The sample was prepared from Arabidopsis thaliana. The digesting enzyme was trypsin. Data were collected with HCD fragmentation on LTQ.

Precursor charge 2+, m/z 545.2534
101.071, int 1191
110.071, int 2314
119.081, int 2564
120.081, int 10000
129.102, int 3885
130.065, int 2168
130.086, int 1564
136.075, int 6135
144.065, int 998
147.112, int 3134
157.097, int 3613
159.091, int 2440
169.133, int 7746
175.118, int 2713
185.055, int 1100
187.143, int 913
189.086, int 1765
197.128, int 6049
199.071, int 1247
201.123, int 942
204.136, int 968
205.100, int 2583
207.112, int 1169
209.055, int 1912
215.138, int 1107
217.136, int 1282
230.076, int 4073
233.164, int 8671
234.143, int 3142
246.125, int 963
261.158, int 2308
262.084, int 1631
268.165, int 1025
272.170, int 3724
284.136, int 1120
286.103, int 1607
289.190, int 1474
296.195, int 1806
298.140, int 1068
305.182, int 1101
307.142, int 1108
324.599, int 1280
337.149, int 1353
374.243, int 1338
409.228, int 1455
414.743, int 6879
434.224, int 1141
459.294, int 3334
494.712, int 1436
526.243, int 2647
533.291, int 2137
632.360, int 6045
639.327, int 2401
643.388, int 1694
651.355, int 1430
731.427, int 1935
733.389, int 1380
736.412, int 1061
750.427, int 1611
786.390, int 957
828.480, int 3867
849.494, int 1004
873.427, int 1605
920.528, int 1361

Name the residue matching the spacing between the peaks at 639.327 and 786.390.
Between the peaks lies a gap of 147.063, matching phenylalanine (F), for which the residue mass is 147.068.

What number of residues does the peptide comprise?
Residues: 9.

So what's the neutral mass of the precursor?
1088.492 Da, calculated as (m/z − 1.00728) × 2.

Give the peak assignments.
120.081 (imm F); 136.075 (imm Y); 175.118 (y1); 526.243 (y4); 639.327 (y5); 189.086 (a2); 286.103 (b3-18); 873.427 (y7); 199.071 (b2-18); 786.390 (y6)

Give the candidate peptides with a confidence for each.
- DTSFLYMGR, 99%
Apparently also in the isolation window: FLPVVVEASK (2+, m/z 544.82): 147.112 (y1); 234.143 (y2); 261.158 (b2); 305.182 (y3); 434.224 (y4); 533.291 (y5); 632.360 (y6); 731.427 (y7); 828.480 (y8)